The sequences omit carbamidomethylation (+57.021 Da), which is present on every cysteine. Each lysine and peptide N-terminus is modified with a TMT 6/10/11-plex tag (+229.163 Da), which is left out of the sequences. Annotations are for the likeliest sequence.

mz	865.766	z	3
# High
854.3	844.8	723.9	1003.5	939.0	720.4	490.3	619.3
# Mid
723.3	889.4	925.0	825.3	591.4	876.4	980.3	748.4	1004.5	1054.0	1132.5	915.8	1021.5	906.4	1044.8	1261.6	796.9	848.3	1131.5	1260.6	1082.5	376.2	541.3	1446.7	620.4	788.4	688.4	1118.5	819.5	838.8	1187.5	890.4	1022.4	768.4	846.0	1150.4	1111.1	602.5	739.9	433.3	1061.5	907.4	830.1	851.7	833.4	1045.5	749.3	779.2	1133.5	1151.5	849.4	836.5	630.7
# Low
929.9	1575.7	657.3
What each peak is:
376.2  y1 +K
490.3  y2 +N
619.3  y3 +E
748.4  y4 +E
906.4  y6 +GT
1021.5  y7 +D
1150.4  y8 +E
796.9  y12^2
541.3  b3 +PTI
688.4  b4 +F
1003.5  b7 +SDL
1131.5  b8 +Q
1260.6  b9 +E
630.7  b9^2
723.3  b11^2 +NA
889.4  y6-17
1132.5  y8-18
1446.7  y11-18
1575.7  y12-17
836.5  b13-18^2
620.4  y3 iso1
749.3  y4 iso1
907.4  y6 iso1
1004.5  b7 iso1
1022.4  y7 iso1
1151.5  y8 iso1
Best candidate: PTIFSDLQENAEDGTEENK (secure)
Theoretical neutral mass: 2594.2754 Da
Explained intensity: 39%
Backbone bonds with an ion: 12 of 18
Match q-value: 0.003
Neutral mass: 2594.276 Da
Order not shown by the fragments: P1-I3, S5-L7, N10-A11, G14-T15

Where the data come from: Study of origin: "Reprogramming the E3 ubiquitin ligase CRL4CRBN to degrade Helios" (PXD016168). The sample analysed here came from Homo sapiens. Sample details: run type: fraction series; strain: Jurkat; material: cells; health: T-cell acute lymphoblastic leukemia cell line; time: 4 hours; tmt channels: vehicle (DMSO) x3, ALV1 1 µM, ALV2 1 µM; fraction: 1. Protease for the digest: trypsin. Run on Orbitrap Fusion Lumos, fragmented with CID. Fragment m/z values are accurate only to about 0.5.